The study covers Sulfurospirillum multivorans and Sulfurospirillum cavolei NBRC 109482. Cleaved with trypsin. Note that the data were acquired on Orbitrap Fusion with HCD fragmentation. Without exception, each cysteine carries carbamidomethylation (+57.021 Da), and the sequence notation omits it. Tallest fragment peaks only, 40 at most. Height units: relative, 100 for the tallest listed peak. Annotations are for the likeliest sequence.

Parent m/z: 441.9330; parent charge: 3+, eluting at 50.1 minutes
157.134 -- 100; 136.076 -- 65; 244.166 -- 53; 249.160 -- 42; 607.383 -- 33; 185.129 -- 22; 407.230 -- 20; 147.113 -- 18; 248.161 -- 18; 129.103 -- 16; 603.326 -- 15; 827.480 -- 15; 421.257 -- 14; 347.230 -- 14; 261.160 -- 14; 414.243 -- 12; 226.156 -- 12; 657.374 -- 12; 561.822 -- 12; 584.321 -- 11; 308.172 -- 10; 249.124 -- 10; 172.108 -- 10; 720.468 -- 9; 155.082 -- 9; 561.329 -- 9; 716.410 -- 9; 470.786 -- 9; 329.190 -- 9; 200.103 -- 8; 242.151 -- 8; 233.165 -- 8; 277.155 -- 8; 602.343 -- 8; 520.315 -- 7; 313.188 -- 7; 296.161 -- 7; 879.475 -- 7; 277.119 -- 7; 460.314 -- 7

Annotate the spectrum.
157.134 is a2, 136.076 is immonium Y, 244.166 is y2, 249.160 is internal-IY-CO, 185.129 is b2, 407.230 is y3, 147.113 is y1, 129.103 is y1-H2O, 827.480 is y7, 421.257 is internal-LGLH, 414.243 is y7^2, 226.156 is y2-H2O, 657.374 is y5, 561.822 is y10-NH3^2, 308.172 is internal-GLH, 172.108 is internal-QA-CO, 470.786 is y8^2, 329.190 is y5^2, 200.103 is internal-QA, 242.151 is internal-LQ, 277.155 is internal-IY, 520.315 is y4, 313.188 is b3, 296.161 is b3-NH3

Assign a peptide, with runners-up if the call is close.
{"ALQALGLHIYPK": "very high, 99%"}

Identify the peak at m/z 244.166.
At m/z 244.166 the ion is y2, which denotes the last 2 residues (PK), charge 1+.